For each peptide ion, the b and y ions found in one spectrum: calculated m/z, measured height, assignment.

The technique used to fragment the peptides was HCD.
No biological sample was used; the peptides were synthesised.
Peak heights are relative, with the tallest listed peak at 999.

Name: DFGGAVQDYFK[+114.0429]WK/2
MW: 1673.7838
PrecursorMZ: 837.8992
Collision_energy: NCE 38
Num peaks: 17
147.11 200 y1
263.10 509 b2
320.12 380 b3
333.19 629 y2
377.15 669 b4
448.18 829 b5
547.25 90 b6
575.33 999 y3
675.31 20 b7
722.40 490 y4
885.46 470 y5
1000.49 549 y6
1128.55 340 y7
1227.62 230 y8
1298.65 80 y9
1355.67 70 y10
1412.70 90 y11

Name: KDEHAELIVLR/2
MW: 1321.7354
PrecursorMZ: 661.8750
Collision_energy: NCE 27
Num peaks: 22
175.12 370 y1
244.13 230 b2
288.20 90 y2
373.17 230 b3
387.27 180 y3
475.79 360 y8++
500.36 210 y4
510.23 420 b4
540.31 500 y9++
581.27 310 b5
597.83 999 y10++
613.44 290 y5
710.31 120 b6
742.48 539 y6
813.52 939 y7
823.39 60 b7
936.48 190 b8
950.58 470 y8
1035.55 140 b9
1079.62 290 y9
1148.63 130 b10
1194.65 320 y10

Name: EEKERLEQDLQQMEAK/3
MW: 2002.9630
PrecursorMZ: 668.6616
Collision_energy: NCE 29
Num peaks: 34
147.11 400 y1
218.15 999 y2
259.09 120 b2
336.67 10 b5++
347.19 170 y3
367.68 60 y6++
393.21 50 b6++
424.22 80 y7++
457.73 110 b7++
478.23 320 y4
521.76 110 b8++
545.76 60 y9++
579.28 300 b9++
606.29 559 y5
635.82 170 b10++
699.85 210 b11++
734.35 719 y6
744.88 210 y12++
763.88 220 b12++
809.40 559 y13++
829.40 90 b13++
847.43 430 y7
873.45 729 y14++
893.92 120 b14++
914.46 70 b7
929.44 100 b15++
937.97 80 y15++
962.46 360 y8
1042.52 30 b8
1090.52 140 y9
1157.54 80 b9
1219.56 20 y10
1270.63 50 b10
1398.69 20 b11

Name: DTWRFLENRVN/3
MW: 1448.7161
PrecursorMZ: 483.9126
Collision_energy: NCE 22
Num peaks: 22
133.06 40 y1
217.08 160 b2
232.13 10 y2
280.13 20 b4++
316.16 10 y5++
353.67 40 b5++
372.70 20 y6++
388.23 10 y3
410.21 60 b6++
446.24 10 y7++
474.73 30 b7++
502.27 170 y4
524.29 120 y8++
559.26 40 b4
609.80 50 b9++
617.33 999 y9++
631.32 270 y5
659.34 70 b10++
667.85 20 y10++
706.33 80 b5
744.40 20 y6
819.41 30 b6

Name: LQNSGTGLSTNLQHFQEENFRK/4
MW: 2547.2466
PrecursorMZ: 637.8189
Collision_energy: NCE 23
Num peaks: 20
242.15 478 b2
356.19 43 b3
564.28 43 y13+++
593.29 174 y14+++
617.80 43 y9++
649.99 87 y16+++
658.32 87 b7
681.83 87 y10++
683.68 43 y17+++
702.68 174 y18+++
726.37 43 b14++
731.69 217 y19+++
738.37 87 y11++
769.71 999 y20+++
795.39 174 y12++
812.39 87 y21+++
845.92 217 y13++
889.43 391 y14++
974.49 130 y16++
1053.52 87 y18++

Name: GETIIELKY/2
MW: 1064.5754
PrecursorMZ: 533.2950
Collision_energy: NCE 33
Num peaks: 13
182.08 500 y1
187.07 689 b2
288.12 549 b3
310.18 699 y2
333.20 40 y5++
401.20 90 b4
423.26 430 y3
552.30 320 y4
643.33 50 b6
665.39 999 y5
778.47 210 y6
879.52 280 y7
884.51 30 b8

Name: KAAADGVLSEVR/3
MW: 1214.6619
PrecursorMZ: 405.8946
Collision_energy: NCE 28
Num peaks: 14
175.12 60 y1
245.63 40 y4++
271.18 20 b3
274.19 240 y2
302.18 120 y5++
342.21 30 b4
403.23 180 y3
457.24 50 b5
473.25 20 y9++
490.26 999 y4
514.26 470 b6
603.35 639 y5
613.33 579 b7
726.41 40 b8

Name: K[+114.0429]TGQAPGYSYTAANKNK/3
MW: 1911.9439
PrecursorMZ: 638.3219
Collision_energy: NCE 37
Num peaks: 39
147.11 80 y1
261.16 400 y2
287.67 30 y5++
300.66 20 b5++
323.19 70 y6++
344.19 170 b2
349.19 20 b6++
373.71 120 y7++
377.70 30 b7++
389.25 250 y3
401.21 50 b3
455.24 60 y8++
459.23 20 b8++
498.76 50 y9++
502.74 40 b9++
503.29 300 y4
529.27 220 b4
574.33 500 y5
580.29 30 y10++
584.28 60 b10++
600.31 999 b5
608.80 40 y11++
634.80 10 b11++
645.37 629 y6
657.33 310 y12++
692.85 90 y13++
697.36 70 b6
746.42 759 y7
754.38 529 b7
785.39 20 y15++
909.48 300 y8
917.45 120 b8
996.51 390 y9
1004.48 130 b9
1159.57 50 y10
1167.54 20 b10
1216.60 130 y11
1313.65 170 y12
1384.69 30 y13